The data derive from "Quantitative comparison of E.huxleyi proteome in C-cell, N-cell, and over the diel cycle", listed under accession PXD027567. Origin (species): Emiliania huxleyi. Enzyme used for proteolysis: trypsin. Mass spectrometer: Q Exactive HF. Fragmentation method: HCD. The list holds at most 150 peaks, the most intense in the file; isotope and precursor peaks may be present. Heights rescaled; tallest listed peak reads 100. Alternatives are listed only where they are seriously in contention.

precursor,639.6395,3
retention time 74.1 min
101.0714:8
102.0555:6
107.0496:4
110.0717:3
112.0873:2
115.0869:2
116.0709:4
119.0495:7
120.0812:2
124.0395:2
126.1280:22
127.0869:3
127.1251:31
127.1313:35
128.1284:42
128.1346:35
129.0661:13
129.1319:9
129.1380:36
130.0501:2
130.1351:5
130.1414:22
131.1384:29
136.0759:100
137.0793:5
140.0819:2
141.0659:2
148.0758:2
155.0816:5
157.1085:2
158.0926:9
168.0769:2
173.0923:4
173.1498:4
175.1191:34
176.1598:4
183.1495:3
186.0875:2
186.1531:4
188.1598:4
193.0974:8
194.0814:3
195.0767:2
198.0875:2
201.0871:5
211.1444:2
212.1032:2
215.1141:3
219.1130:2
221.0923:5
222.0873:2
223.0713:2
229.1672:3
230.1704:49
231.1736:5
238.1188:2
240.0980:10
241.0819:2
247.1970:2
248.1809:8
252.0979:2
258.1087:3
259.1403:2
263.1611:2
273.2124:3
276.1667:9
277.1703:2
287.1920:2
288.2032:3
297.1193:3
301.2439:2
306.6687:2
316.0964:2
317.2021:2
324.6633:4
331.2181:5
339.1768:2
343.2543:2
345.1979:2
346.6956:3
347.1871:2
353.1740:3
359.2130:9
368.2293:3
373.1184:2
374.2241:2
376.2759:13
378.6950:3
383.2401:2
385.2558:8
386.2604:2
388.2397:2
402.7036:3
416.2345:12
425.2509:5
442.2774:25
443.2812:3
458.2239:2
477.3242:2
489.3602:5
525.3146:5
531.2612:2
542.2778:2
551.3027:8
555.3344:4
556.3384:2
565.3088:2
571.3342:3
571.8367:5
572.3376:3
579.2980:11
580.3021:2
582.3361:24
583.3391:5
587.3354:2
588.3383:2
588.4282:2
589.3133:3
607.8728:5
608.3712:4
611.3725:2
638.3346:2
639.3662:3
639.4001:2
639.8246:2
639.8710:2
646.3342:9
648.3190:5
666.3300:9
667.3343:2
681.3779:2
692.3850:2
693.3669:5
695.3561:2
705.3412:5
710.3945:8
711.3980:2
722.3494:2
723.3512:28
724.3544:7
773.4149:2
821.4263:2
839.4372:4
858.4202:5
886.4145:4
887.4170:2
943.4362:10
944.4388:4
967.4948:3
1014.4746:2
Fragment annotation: y1 +R 175.1191 | y2 +L 288.2032 | y3 +P 385.2558 | y4 +G 442.2774 | y5 +M(ox) 589.3133 | y6 +G 646.3342 | b1 +(tmt)-E 359.2130 | b2 +G 416.2345 | b3 +Y 579.2980 | b4 +S 666.3300 | b5 +G 723.3512 | b6 +Y 886.4145 | b7 +G 943.4362 | b8 +A 1014.4746 | y1-H2O 157.1085 | y1-NH3 158.0926 | y3-NH3 368.2293 | y4-NH3 425.2509 | y5-CH4SO 525.3146 | y6-CH4SO 582.3361 | y7-CH4SO 710.3945 | y8-CH4SO 839.4372 | y10-CH4SO 967.4948 | b4-H2O 648.3190 | b5-H2O 705.3412 | a1 331.2181 | a2 388.2397 | a3 551.3027 | a4 638.3346 | a5 695.3561 | a6 858.4202 | internal-GP-CO 127.0869 | internal-GA 129.0661 | internal-GP 155.0816 | internal-AE-CO 173.0923 | internal-PL-CO 183.1495 | internal-QG 186.0875 | internal-GY-CO 193.0974 | internal-AE 201.0871 | internal-PL 211.1444 | internal-GY 221.0923 | internal-EQ-H2O 240.0980 | internal-EQ 258.1087 | imm(Q) 101.0714 | imm(E) 102.0555 | imm(R-NH3) 112.0873 | imm(Y) 136.0759 | whole tag 230.1704 | reporter 126.1280 | reporter 127.1251 | reporter 127.1313 | reporter 128.1284 | reporter 128.1346 | reporter 129.1319 | reporter 129.1380 | reporter 130.1351 | reporter 130.1414 | reporter 131.1384 | imm(Y) isotope 137.0793 | whole tag isotope 231.1736 | y3 isotope 386.2604 | y4 isotope 443.2812 | b3 isotope 580.3021 | y6-CH4SO isotope 583.3391 | b4 isotope 667.3343 | y7-CH4SO isotope 711.3980 | b5 isotope 724.3544 | b6 isotope 887.4170 | b7 isotope 944.4388
Top hit: (tmt)-EGYSGYGAEQGM(ox)GPLR (prob. 99%)
Modified residues: a TMT 6/10/11-plex tag on the N-terminus and oxidation on M12; Calculated mass: 1915.8937 Da; Error: +1.5 ppm; Cleavages seen: 14 of 15; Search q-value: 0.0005; Neutral mass: 1915.897 Da; Order not fixed by the main ion series: E9-Q10